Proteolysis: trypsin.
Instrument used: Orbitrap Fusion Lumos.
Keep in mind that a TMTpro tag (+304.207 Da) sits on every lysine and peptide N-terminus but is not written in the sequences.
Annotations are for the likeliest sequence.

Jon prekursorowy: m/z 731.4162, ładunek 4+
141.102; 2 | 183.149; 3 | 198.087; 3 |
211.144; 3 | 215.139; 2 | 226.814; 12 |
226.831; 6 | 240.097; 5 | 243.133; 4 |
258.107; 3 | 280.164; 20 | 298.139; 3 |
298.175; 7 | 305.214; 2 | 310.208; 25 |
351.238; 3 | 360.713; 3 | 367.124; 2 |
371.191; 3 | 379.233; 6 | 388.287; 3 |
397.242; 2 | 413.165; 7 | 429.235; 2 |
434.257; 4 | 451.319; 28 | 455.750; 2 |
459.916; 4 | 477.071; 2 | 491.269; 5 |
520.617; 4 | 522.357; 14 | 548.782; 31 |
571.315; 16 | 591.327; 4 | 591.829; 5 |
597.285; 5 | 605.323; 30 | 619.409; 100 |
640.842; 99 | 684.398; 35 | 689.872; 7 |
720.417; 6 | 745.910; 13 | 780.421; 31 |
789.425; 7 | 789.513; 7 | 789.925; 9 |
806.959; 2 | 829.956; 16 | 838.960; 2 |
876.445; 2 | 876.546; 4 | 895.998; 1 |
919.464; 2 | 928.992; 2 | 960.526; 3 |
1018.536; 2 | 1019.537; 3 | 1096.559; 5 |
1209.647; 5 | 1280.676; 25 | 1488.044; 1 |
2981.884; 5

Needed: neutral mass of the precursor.
Neutral mass: 2921.636 Da; formula: (m/z − 1.00728) × 4.

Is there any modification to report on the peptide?
No modification to report.

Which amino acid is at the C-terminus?
It is lysine (K).

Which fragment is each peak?
y1 +K = 451.319; y2 +A = 522.357; y3 +P = 619.409; y3^2 = 310.208; y5 +GL = 789.513; y6 +S = 876.546; b1 +E = 434.257; b2 +H = 571.315; b3 +I = 684.398; b5^2 +PE = 455.750; b6^2 +A = 491.269; b7 +D = 1096.559; b7^2 = 548.782; b8 +L = 1209.647; b8^2 = 605.323; b9 +A = 1280.676; b9^2 = 640.842; b11^2 +PL = 745.910; b12^2 +S = 789.425; b13^2 +V = 838.960; b12-18^2 = 780.421; b13-18^2 = 829.956; internal IP-28 = 183.149; internal IP = 211.144; internal LE-28 = 215.139; internal EQ-18 = 240.097; internal LE = 243.133; internal EQ = 258.107; internal PLS-18 = 280.164; internal PEA = 298.139; internal PLS = 298.175; internal LEQ = 371.191; internal PLSV = 397.242; internal PEAD = 413.165; internal SVLE = 429.235; internal PEADLA = 597.285; whole tag = 305.214; b12^2 isotope = 789.925

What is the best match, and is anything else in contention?
EHIPEADLAPLSVLEQSGLPAK
Confidence: very high
Close rivals: nothing close

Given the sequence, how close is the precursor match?
That is an error of -0.1 ppm, since the calculated m/z is 731.4163.

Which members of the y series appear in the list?
y1, y2, y3, y5 and y6.

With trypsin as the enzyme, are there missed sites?
Count: 0.

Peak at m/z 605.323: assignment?
m/z 605.323 is b8^2: the first 8 residues (EHIPEADL), charge 2+.